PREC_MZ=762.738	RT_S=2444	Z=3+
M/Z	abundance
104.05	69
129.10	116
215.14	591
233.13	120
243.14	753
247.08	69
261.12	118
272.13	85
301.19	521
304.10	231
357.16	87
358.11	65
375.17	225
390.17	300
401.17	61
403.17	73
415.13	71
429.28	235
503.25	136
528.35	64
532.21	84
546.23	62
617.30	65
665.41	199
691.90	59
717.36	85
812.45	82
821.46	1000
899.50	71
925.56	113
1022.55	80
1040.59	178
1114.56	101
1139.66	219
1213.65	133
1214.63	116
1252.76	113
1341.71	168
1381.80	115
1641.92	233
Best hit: IEMDGVPYEIVDFLHVKPGK
Conf.: 99%
Calculated mass: 2285.1766 Da
Protein: Elongation factor P (efp, A0A4V0YQX5)
Location: 13-32
Order not fixed by the main ion series: I1-E2, M3-D4, P7-Y8, F13-L14, P18-K20
Matched peaks: M immonium at 104.05, y1-H2O at 129.10, a2 at 215.14, int(PY-CO) at 233.13, b2 at 243.14, int(MD) at 247.08, int(PY) at 261.12, int(DGV) at 272.13, y3 at 301.19, int(MDG) at 304.10, int(PYE) at 390.17, int(MDGV) at 403.17, y4 at 429.28, int(PYEI) at 503.25, y5 at 528.35, b5 at 546.23, y6 at 665.41, y14-H2O²⁺ at 812.45, y14²⁺ at 821.46, y16²⁺ at 899.50, y8 at 925.56, y18²⁺ at 1022.55, y9 at 1040.59, y10 at 1139.66, y11 at 1252.76, y12 at 1381.80, y14 at 1641.92

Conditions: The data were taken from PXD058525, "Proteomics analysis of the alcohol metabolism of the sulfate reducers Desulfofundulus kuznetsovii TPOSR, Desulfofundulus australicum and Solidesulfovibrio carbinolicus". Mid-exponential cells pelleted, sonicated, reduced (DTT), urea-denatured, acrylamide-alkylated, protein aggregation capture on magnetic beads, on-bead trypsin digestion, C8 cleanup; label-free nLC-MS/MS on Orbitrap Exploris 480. The sample: material: cells; genotype: wild type; treatment: electron donor: ethanol; dose: 20 mM; medium: sulfate basal medium with cobalt and vitamin B12; time: mid-exponential phase. Proteins were proteolysed with trypsin. Recorded with HCD fragmentation (instrument: Orbitrap Exploris 480).